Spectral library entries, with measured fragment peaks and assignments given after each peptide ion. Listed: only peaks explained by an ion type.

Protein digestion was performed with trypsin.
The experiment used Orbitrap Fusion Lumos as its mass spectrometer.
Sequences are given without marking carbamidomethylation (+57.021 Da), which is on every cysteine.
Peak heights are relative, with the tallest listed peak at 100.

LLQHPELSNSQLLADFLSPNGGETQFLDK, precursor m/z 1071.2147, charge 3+
(1247.634 100) (b11)
(1205.576 97) (y11)
(1229.618 73) (b11-H2O)
(1360.720 66) (b12)
(1292.606 61) (y12)
(1119.579 48) (b10)
(994.487 24) (y9)
(751.400 23) (y6)
(522.290 22) (y4)
(262.139 21) (y2)
(120.081 17) (immonium F)
(1405.691 16) (y13)
(1108.523 15) (y10)
(1343.700 14) (b12-NH3)
(650.351 14) (y5)
(455.185 14) (internal PNGGE)
(227.175 13) (b2)
(1102.565 13) (b10-H2O M+1)
(1473.806 13) (b13)
(375.223 13) (y3)
(492.292 12) (b4)
(1101.565 12) (b10-H2O)
(199.181 11) (a2)
(1188.555 11) (y11-NH3)
(718.390 11) (b6)
(1032.536 10) (b9)
(300.156 10) (internal LAD)
(551.293 9) (b10-H2O^2+)
(413.239 9) (internal LLAD)
(464.298 8) (a4)
(101.071 7) (immonium Q)
(1275.577 6) (y12-NH3)
(235.108 6) (internal DF-CO)
(212.103 6) (internal PN)
(216.098 6) (internal SQ)
(233.165 6) (internal FL-CO)
(603.289 6) (y11^2+)
(147.112 6) (y1)
(377.181 5) (internal TQF)
(263.102 5) (internal DF)
(261.160 5) (internal FL)
(355.233 5) (b3)
(110.071 5) (immonium H)
Reliability: 99%

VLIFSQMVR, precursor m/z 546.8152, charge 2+
(767.385 100) (y6)
(880.469 88) (y7)
(185.164 48) (a2)
(213.159 44) (b2)
(620.317 44) (y5)
(993.552 12) (y8)
(233.164 8) (internal IF-CO)
(175.119 8) (y1)
(533.286 6) (y4)
(199.180 6) (internal LI-CO)
(120.081 5) (immonium F)
(326.243 5) (b3)
(261.159 4) (internal IF)
(405.225 3) (y3)
(749.373 2) (y6-H2O)
(862.461 2) (y7-H2O)
(227.175 2) (internal LI)
(274.187 2) (y2)
(363.166 2) (internal FSQ)
(388.201 2) (y3-NH3)
(347.138 1) (internal SQM)
(494.207 1) (internal FSQM)
(863.444 1) (y7-NH3)
(257.161 1) (y2-NH3)
(216.097 1) (internal SQ)
Reliability: 99%